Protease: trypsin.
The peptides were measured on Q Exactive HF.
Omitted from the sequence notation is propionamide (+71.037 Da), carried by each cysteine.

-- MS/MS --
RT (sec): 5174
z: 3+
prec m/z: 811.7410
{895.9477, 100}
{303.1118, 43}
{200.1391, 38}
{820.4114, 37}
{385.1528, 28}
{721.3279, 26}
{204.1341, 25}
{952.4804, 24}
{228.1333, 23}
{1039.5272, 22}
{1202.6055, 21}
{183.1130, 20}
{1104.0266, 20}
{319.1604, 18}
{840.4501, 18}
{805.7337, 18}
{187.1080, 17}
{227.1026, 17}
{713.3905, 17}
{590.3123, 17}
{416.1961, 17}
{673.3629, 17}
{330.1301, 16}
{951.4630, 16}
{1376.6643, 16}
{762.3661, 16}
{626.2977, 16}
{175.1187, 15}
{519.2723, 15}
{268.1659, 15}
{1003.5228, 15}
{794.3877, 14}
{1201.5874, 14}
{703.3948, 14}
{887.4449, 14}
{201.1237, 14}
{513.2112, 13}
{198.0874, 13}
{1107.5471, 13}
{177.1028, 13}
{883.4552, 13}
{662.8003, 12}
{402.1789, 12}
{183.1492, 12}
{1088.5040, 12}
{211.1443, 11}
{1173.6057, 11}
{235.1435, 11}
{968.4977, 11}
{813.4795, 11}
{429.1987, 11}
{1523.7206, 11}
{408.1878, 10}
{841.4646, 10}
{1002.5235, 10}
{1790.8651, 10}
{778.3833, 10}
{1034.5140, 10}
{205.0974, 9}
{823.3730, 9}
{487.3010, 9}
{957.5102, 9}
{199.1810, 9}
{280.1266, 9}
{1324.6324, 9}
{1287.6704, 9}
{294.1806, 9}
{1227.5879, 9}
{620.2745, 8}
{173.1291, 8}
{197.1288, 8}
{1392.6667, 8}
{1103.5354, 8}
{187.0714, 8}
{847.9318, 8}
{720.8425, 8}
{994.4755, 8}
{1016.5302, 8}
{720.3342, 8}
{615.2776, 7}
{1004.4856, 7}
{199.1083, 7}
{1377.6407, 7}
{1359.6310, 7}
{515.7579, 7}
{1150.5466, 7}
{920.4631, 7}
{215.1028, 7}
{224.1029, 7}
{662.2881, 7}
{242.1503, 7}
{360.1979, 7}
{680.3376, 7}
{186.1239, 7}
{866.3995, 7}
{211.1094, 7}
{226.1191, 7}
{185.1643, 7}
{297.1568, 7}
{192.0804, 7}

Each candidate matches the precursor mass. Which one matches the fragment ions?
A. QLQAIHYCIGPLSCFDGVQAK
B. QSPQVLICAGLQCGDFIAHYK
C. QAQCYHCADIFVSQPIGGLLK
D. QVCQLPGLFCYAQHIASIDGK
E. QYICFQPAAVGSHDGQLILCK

QVCQLPGLFCYAQHIASIDGK, option D. Count of matched b and y ions: 1 for A, 0 for B, 0 for C, 18 for D and 1 for E.

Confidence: 99%
What each peak is: y2 at 204.1341 | y3 at 319.1604 | y5 at 519.2723 | y6 at 590.3123 | y7 at 703.3948 | y8 at 840.4501 | y9 at 968.4977 | y11 at 1202.6055 | y12 at 1376.6643 | y13 at 1523.7206 | y13++ at 762.3661 | y16 at 1790.8651 | y16++ at 895.9477 | y17++ at 952.4804 | y18++ at 1016.5302 | y19++ at 1103.5354 | b2 at 228.1333 | b3 at 402.1789 | y2-H2O at 186.1239 | y2-NH3 at 187.1080 | y12-NH3 at 1359.6310 | y16-NH3++ at 887.4449 | b2-NH3 at 211.1094 | b3-NH3 at 385.1528 | b4-NH3 at 513.2112 | b5-NH3 at 626.2977 | b9-H2O at 1039.5272 | b11-NH3 at 1377.6407 | a2 at 200.1391 | prec-H2O+++ at 805.7337 | internal SI-CO at 173.1291 | internal SI-H2O at 183.1130 | internal LP-CO at 183.1492 | internal SI at 201.1237 | internal LP at 211.1443 | internal QL at 242.1503 | internal LPG at 268.1659 | internal CQ at 303.1118 | internal CQL at 416.1961